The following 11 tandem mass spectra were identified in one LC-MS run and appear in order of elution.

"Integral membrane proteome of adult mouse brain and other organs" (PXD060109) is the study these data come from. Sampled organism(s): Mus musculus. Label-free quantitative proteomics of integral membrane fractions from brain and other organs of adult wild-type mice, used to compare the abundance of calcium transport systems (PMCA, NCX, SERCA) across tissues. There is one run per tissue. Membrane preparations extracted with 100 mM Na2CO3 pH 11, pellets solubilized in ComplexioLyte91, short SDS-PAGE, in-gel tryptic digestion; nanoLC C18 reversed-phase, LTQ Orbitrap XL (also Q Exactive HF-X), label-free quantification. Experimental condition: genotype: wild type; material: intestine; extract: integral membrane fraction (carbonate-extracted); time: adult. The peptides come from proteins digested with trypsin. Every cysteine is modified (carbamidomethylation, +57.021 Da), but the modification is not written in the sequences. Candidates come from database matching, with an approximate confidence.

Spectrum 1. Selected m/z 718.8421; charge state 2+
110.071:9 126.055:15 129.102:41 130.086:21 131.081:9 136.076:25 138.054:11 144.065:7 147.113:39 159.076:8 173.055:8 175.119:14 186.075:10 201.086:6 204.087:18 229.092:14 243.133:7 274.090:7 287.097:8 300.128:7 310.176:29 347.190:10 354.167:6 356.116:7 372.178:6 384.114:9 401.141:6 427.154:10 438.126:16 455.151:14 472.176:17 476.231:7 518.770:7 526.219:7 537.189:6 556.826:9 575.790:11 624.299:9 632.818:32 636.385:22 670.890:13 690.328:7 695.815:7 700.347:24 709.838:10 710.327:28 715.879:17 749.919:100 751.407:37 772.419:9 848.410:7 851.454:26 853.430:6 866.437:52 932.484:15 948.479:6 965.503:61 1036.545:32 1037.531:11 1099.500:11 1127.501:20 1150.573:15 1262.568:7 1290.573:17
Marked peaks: 147.113 y1+ | 310.176 y2+ | 636.385 y5+ | 751.407 y6+ | 866.437 y7+ | 965.503 y8+ | 1036.545 y9+ | 518.770 y9++ | 1150.573 y10+ | 575.790 y10++ | 632.818 y11++ | 690.328 y12++ | 173.055 b2+ | 287.097 b3+ | 401.141 b4+ | 472.176 b5+ | 1127.501 b11+ | 1290.573 b12+ | 129.102 y1-H2O+ | 130.086 y1-NH3+ | 848.410 y7-H2O+ | 948.479 y8-NH3+ | 624.299 y11-NH3++ | 384.114 b4-NH3+ | 455.151 b5-NH3+ | 1262.568 a12+ | 709.838 prec-H2O++ | 710.327 prec-NH3++ | 229.092 NN internal | 300.128 NNA internal | 136.076 imm(Y)
Possible identities: {"GDNNAVDDRGLYK": "high, 99%"}
Calculated monoisotopic mass: 1435.6692 Da
Error: +0.3 ppm
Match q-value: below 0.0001
Measured neutral mass: 1435.670 Da
Stretches of unproven order: R9-L11

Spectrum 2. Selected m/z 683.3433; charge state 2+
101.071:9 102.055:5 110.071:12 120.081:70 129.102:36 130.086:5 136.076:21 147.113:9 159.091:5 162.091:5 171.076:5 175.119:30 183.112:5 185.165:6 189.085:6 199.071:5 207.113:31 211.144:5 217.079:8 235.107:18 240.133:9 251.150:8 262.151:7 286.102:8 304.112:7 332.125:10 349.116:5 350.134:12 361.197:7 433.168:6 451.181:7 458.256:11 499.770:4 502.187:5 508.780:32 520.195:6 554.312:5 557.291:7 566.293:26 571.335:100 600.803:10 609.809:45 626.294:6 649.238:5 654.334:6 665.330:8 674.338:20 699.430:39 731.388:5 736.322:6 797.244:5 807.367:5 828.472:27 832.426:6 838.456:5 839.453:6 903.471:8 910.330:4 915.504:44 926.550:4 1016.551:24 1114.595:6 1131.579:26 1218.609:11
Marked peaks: 175.119 y1+ | 361.197 y2+ | 571.335 y4+ | 699.430 y5+ | 828.472 y6+ | 915.504 y7+ | 458.256 y7++ | 1016.551 y8+ | 508.780 y8++ | 1131.579 y9+ | 566.293 y9++ | 1218.609 y10+ | 609.809 y10++ | 235.107 b2+ | 350.134 b3+ | 451.181 b4+ | 554.312 y4-NH3+ | 499.770 y8-H2O++ | 557.291 y9-H2O++ | 600.803 y10-H2O++ | 332.125 b3-H2O+ | 433.168 b4-H2O+ | 207.113 a2+ | 674.338 prec-H2O++ | 171.076 TS-H2O internal | 189.085 TS internal | 211.144 PL internal | 286.102 SDT-H2O internal | 304.112 SDT internal | 102.055 imm(E) | 120.081 imm(F) | 159.091 imm(W)
Possible identities: {"FSDTSEKPLWR": "high, 99%"}
Calculated monoisotopic mass: 1364.6725 Da
Error: -0.3 ppm
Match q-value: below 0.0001
Measured neutral mass: 1364.672 Da
Stretches of unproven order: P8-L9

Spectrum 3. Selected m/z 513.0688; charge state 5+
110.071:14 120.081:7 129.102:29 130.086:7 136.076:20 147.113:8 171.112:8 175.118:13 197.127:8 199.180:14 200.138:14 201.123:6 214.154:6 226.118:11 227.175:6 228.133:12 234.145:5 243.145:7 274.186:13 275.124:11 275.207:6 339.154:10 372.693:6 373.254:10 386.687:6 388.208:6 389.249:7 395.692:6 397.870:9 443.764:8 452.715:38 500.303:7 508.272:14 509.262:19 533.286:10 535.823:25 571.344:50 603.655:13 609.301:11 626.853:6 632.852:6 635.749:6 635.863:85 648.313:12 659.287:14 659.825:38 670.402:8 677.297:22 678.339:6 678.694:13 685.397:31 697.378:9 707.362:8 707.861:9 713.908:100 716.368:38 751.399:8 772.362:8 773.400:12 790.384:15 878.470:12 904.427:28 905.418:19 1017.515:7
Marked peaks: 147.113 y1+ | 275.207 y2+ | 389.249 y3+ | 197.127 y5+++ | 878.470 y8+ | 508.272 y9++ | 609.301 y11++ | 659.825 y12++ | 716.368 y13++ | 275.124 b2+ | 388.208 b3+ | 677.297 b6+ | 339.154 b6++ | 790.384 b7+ | 395.692 b7++ | 904.427 b8+ | 452.715 b8++ | 1017.515 b9+ | 509.262 b9++ | 129.102 y1-H2O+ | 130.086 y1-NH3+ | 707.362 y13-H2O++ | 659.287 b6-H2O+ | 772.362 b7-H2O+ | 386.687 b7-H2O++ | 707.861 b13-NH3++ | 110.071 imm(H)
Possible identities: {"HHLSDSLNLIITSDHGMTTVNKK": "high, 99%"}
Calculated monoisotopic mass: 2560.3068 Da
Error: +0.3 ppm
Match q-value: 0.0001
Measured neutral mass: 2560.308 Da
Stretches of unproven order: S4-S6, S13-D14, G16-T18, T19-V20

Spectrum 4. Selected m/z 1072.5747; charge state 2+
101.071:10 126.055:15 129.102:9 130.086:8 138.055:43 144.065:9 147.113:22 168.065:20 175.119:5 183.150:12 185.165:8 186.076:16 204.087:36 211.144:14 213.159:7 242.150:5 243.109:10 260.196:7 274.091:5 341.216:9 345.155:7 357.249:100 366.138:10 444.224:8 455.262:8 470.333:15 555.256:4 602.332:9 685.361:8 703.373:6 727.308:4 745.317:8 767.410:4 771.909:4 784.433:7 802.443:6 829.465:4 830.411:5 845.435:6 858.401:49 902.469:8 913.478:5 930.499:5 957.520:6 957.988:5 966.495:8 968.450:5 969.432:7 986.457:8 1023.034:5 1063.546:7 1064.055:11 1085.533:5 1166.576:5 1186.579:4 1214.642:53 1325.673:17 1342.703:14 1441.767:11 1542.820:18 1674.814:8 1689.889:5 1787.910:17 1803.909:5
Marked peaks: 147.113 y1+ | 260.196 y2+ | 357.249 y3+ | 470.333 y4+ | 829.465 y7+ | 1214.642 y10+ | 1342.703 y11+ | 1441.767 y12+ | 1542.820 y13+ | 771.909 y13++ | 1689.889 y14+ | 845.435 y14++ | 1803.909 y15+ | 902.469 y15++ | 966.495 y16++ | 1023.034 y17++ | 213.159 b2+ | 341.216 b3+ | 455.262 b4+ | 602.332 b5+ | 703.373 b6+ | 802.443 b7+ | 930.499 b8+ | 1674.814 b14+ | 1787.910 b15+ | 129.102 y1-H2O+ | 130.086 y1-NH3+ | 1325.673 y11-NH3+ | 957.988 y16-NH3++ | 685.361 b6-H2O+ | 784.433 b7-H2O+ | 913.478 b8-NH3+ | 185.165 a2+ | 1064.055 prec-NH3++ | 183.150 IP-CO internal | 211.144 IP internal | 242.150 LQ internal | 243.109 QN internal | 745.317 PCKETE internal | 101.071 imm(Q)
Possible identities: {"VLQNFTVQPCKETEIPLK": "high, 99%"}
Calculated monoisotopic mass: 2143.1347 Da
Error: +0.1 ppm
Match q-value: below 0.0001
Measured neutral mass: 2143.135 Da
Stretches of unproven order: P9-K11, E12-E14

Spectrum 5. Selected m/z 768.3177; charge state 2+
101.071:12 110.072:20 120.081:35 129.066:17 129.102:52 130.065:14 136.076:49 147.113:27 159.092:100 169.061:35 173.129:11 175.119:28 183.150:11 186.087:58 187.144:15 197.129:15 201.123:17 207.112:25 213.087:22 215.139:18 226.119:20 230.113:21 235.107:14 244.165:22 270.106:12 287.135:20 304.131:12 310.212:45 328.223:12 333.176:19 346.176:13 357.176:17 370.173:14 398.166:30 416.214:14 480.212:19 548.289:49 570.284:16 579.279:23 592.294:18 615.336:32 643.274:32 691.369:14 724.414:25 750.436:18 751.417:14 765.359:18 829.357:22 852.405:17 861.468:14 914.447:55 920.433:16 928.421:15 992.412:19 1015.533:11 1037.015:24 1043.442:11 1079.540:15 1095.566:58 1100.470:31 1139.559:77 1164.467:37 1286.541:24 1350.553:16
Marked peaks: 147.113 y1+ | 333.176 y3+ | 480.212 y4+ | 643.274 y5+ | 829.357 y6+ | 992.412 y7+ | 1164.467 y9+ | 1350.553 y10+ | 186.087 b2+ | 129.102 y1-H2O+ | 416.214 y4-CH4SO+ | 579.279 y5-CH4SO+ | 765.359 y6-CH4SO+ | 928.421 y7-CH4SO+ | 1043.442 y8-CH4SO+ | 1100.470 y9-CH4SO+ | 1286.541 y10-CH4SO+ | 169.061 b2-NH3+ | 101.071 imm(Q) | 136.076 imm(Y) | 159.092 imm(W)
Possible identities: {"GQWGDYWYM[Oxidation]GEK": "high, 99%"}
Calculated monoisotopic mass: 1534.6187 Da
Error: +1.4 ppm
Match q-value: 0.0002
Measured neutral mass: 1534.621 Da
Stretches of unproven order: G1-Q2, G4-D5, G10-E11

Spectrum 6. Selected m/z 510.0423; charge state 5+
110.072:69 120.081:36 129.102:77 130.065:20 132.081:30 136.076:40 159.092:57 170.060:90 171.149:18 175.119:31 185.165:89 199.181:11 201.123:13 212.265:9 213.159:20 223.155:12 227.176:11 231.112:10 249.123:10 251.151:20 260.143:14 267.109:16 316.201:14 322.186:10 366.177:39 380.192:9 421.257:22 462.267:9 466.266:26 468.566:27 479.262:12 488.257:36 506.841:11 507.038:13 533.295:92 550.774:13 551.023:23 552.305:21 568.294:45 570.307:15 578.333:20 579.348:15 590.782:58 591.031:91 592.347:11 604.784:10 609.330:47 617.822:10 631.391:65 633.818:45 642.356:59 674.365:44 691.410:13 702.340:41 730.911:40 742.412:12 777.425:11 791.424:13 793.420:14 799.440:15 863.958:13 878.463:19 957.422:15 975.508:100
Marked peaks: 175.119 y1+ | 462.267 y4+ | 777.425 y7+ | 568.294 y10++ | 633.818 y11++ | 702.340 y12++ | 468.566 y12+++ | 488.257 SRPF internal | 110.072 imm(H) | 120.081 imm(F) | 159.092 imm(W)
Possible identities: {"WCERPEWVHMDSRPFASLSR": "fairly high, 90%"}
Calculated monoisotopic mass: 2545.1743 Da
Error: +0.3 ppm
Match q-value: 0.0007
Measured neutral mass: 2545.175 Da
Stretches of unproven order: W1-V8, D11-R13, P14-A16, S17-S19
Further peaks fit a co-eluting peptide: IVVEHIIMKPSCPLFVR (4+, m/z 510.29): 213.159 b2+ | 421.257 y3+ | 578.333 b5+ | 631.391 y5+ | 691.410 b6+ | 791.424 y6+ | 975.508 y8+

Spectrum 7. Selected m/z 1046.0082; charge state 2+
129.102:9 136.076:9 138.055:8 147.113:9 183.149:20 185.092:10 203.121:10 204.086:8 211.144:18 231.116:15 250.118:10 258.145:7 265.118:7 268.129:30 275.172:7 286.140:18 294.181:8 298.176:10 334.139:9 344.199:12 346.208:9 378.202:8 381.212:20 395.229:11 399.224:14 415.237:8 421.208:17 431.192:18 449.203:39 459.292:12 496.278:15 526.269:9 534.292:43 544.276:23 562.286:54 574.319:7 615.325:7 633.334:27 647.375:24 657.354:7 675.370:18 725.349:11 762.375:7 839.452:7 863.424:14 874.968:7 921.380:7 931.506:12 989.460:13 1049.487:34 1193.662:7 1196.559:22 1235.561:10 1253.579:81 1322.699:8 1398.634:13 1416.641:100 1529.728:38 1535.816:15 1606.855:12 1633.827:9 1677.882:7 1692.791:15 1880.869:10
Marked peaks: 147.113 y1+ | 294.181 y2+ | 395.229 y3+ | 496.278 y4+ | 633.334 y5+ | 762.375 y6+ | 863.424 y7+ | 1049.487 y9+ | 1196.559 y10+ | 1253.579 y11+ | 1416.641 y12+ | 1529.728 y13+ | 1692.791 y14+ | 1880.869 y16+ | 989.460 y17++ | 211.144 b2+ | 298.176 b3+ | 399.224 b4+ | 562.286 b5+ | 675.370 b6+ | 129.102 y1-H2O+ | 378.202 y3-NH3+ | 615.325 y5-H2O+ | 1235.561 y11-H2O+ | 1398.634 y12-H2O+ | 381.212 b4-H2O+ | 544.276 b5-H2O+ | 657.354 b6-H2O+ | 183.149 a2+ | 534.292 a5+ | 647.375 a6+ | 185.092 PS internal | 265.118 TY internal | 268.129 PST-H2O internal | 286.140 PST internal | 334.139 FGE internal | 449.203 PSTY internal | 725.349 PSTYIY internal | 136.076 imm(Y)
Possible identities: {"LPSTYIYGFGETEHTTFK": "high, 99%"}
Calculated monoisotopic mass: 2089.9997 Da
Error: +1.0 ppm
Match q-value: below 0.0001
Measured neutral mass: 2090.002 Da
Stretches of unproven order: G10-E11
Further peaks fit a co-eluting peptide: MVLAAAGGVEHQQLLDLAQK (2+, m/z 1046.56): 231.116 b2+ | 275.172 y2+ | 344.199 b3+ | 346.208 y3+ | 415.237 b4+ | 459.292 y4+ | 574.319 y5+ | 1193.662 y10+ | 1322.699 y11+ | 1535.816 y14+ | 1606.855 y15+ | 1633.827 b16+ | 1677.882 y16+

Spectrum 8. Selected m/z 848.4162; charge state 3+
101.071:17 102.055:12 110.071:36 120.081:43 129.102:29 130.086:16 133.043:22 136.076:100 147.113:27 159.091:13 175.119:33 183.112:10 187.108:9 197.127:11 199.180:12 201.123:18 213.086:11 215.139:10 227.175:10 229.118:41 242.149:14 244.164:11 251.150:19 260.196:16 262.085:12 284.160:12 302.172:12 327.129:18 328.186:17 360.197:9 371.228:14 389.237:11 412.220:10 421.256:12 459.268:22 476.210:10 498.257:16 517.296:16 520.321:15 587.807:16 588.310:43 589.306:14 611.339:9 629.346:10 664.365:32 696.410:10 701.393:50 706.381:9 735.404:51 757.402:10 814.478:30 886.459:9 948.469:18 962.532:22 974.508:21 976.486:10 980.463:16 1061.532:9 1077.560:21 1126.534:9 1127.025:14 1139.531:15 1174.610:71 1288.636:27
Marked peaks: 147.113 y1+ | 260.196 y2+ | 389.237 y3+ | 517.296 y4+ | 664.365 y5+ | 735.404 y6+ | 962.532 y8+ | 1077.560 y9+ | 1174.610 y10+ | 587.807 y10++ | 1288.636 y11+ | 229.118 b2+ | 328.186 b3+ | 629.346 b6+ | 757.402 b7+ | 129.102 y1-H2O+ | 130.086 y1-NH3+ | 371.228 y3-H2O+ | 498.257 b5-H2O+ | 611.339 b6-H2O+ | 201.123 a2+ | 187.108 VS internal | 197.127 TL-H2O internal | 213.086 PD internal | 215.139 TL internal | 242.149 LQ internal | 262.085 M[Oxidation]N internal | 284.160 STL-H2O internal | 302.172 STL internal | 327.129 NPD internal | 476.210 AFQE internal | 101.071 imm(Q) | 102.055 imm(E) | 120.081 imm(F) | 136.076 imm(Y)
Possible identities: {"LDVSTLQSTYM[Oxidation]NPDNLAFQEIK": "high, 99%"}
Calculated monoisotopic mass: 2542.2261 Da
Error: +0.3 ppm
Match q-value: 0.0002
Measured neutral mass: 2542.227 Da
Stretches of unproven order: L1-D2, S4-L6, S8-M11, N15-L16

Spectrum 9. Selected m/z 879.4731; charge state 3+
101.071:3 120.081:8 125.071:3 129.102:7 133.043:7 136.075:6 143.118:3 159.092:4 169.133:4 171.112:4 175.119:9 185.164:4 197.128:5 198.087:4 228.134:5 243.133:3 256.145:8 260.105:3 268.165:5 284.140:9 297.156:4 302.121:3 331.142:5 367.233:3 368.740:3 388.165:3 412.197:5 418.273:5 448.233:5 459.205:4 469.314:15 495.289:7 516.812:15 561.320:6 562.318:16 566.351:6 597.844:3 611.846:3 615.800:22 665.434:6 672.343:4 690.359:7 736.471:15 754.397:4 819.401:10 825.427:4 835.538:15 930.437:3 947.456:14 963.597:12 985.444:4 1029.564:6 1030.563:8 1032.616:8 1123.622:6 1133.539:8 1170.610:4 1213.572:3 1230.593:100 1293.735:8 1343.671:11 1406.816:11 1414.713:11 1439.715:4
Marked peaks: 175.119 y1+ | 448.233 y3+ | 561.320 y4+ | 690.359 y5+ | 819.401 y6+ | 947.456 y7+ | 1133.539 y8+ | 1230.593 y9+ | 615.800 y9++ | 1343.671 y10+ | 672.343 y10++ | 1414.713 y11+ | 469.314 b5+ | 665.434 b7+ | 736.471 b8+ | 368.740 b8++ | 835.538 b9+ | 418.273 b9++ | 963.597 b10+ | 1123.622 b11+ | 562.318 b11++ | 611.846 b12++ | 1293.735 b13+ | 1406.816 b14+ | 930.437 y7-NH3+ | 1213.572 y9-NH3+ | 143.118 GI-CO internal | 169.133 PV-CO internal | 171.112 GI internal | 197.128 PV internal | 228.134 VQ internal | 243.133 EL internal | 256.145 PW-CO internal | 260.105 CV internal | 268.165 GLP internal | 284.140 PW internal | 331.142 CVA internal | 367.233 GLPV internal | 388.165 VQC internal | 412.197 PWQ internal | 459.205 AVQC internal | 495.289 PVAVQ internal | 101.071 imm(Q) | 133.043 imm(C(cam)) | 159.092 imm(W)
Possible identities: {"KGIGLPVAVQCVALPWQEELCLR": "high, 99%"}
Calculated monoisotopic mass: 2635.3978 Da
Error: -0.1 ppm
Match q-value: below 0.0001
Measured neutral mass: 2635.397 Da
Stretches of unproven order: K1-L5, P6-V7, C21-L22

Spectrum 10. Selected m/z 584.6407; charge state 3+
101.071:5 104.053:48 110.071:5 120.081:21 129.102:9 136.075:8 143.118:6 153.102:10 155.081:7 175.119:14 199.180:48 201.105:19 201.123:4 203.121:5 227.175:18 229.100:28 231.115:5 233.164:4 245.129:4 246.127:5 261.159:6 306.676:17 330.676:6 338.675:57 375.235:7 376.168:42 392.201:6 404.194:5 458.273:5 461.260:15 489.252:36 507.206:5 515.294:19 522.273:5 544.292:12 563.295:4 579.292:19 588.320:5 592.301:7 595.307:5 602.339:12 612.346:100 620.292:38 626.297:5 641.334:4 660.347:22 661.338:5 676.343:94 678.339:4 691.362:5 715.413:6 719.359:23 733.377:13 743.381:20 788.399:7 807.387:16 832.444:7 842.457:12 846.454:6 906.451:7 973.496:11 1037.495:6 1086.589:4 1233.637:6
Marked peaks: 175.119 y1+ | 375.235 y3+ | 522.273 y4+ | 579.292 y5+ | 676.343 y6+ | 338.675 y6++ | 807.387 y7+ | 404.194 y7++ | 906.451 y8+ | 1037.495 y9+ | 227.175 b2+ | 602.339 b5+ | 715.413 b6+ | 846.454 b7+ | 458.273 y4-CH4SO+ | 515.294 y5-CH4SO+ | 612.346 y6-CH4SO+ | 306.676 y6-CH4SO++ | 842.457 y8-CH4SO+ | 973.496 y9-CH4SO+ | 199.180 a2+ | 376.168 PMF internal | 392.201 MFL internal | 489.252 LPMF internal | 620.292 PMFLM internal | 719.359 PMFLMV internal | 104.053 imm(M) | 120.081 imm(F)
Possible identities: {"LLPMFLMVMPGM[Oxidation]ISR": "high, 98%"}
Calculated monoisotopic mass: 1750.9006 Da
Error: -0.2 ppm
Measured neutral mass: 1750.900 Da
Stretches of unproven order: P3-F5, I13-S14

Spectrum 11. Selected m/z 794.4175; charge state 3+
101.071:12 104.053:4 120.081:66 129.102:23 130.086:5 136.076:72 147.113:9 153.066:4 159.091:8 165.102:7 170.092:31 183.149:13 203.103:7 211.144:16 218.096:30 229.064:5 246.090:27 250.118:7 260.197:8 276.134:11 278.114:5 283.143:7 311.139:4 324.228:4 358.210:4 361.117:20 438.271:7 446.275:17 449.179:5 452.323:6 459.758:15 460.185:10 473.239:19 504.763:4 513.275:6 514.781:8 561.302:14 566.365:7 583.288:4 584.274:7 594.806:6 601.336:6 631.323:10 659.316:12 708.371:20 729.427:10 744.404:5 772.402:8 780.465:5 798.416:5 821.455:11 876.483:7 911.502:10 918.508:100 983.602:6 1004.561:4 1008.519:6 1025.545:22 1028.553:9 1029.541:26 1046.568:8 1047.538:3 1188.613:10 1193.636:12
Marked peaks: 147.113 y1+ | 260.197 y2+ | 446.275 y3+ | 561.302 y4+ | 708.371 y5+ | 821.455 y6+ | 918.508 y7+ | 459.758 y7++ | 1046.568 y8+ | 1193.636 y9+ | 246.090 b2+ | 361.117 b3+ | 460.185 b4+ | 798.416 b7+ | 911.502 b8+ | 1025.545 b9+ | 513.275 b9++ | 1188.613 b10+ | 594.806 b10++ | 129.102 y1-H2O+ | 130.086 y1-NH3+ | 1028.553 y8-H2O+ | 1029.541 y8-NH3+ | 514.781 y8-H2O++ | 229.064 b2-NH3+ | 1008.519 b9-NH3+ | 504.763 b9-NH3++ | 218.096 a2+ | 183.149 PL-CO internal | 211.144 PL internal | 250.118 NY-CO internal | 276.134 FQ internal | 278.114 NY internal | 283.143 YF-CO internal | 311.139 YF internal | 324.228 PLL internal | 358.210 PLF internal | 438.271 PLLN internal | 449.179 FDW internal | 452.323 KPLL internal | 473.239 PLFD internal | 601.336 PLLNY internal | 659.316 PLFDW internal | 772.402 PLFDWL internal | 101.071 imm(Q) | 104.053 imm(M) | 120.081 imm(F) | 136.076 imm(Y) | 159.091 imm(W)
Possible identities: {"NMDVKPLLNYFQPLFDWLK": "high, 99%"}
Calculated monoisotopic mass: 2380.2290 Da
Error: +0.7 ppm
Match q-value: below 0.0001
Measured neutral mass: 2380.231 Da
Stretches of unproven order: N1-M2, K5-L7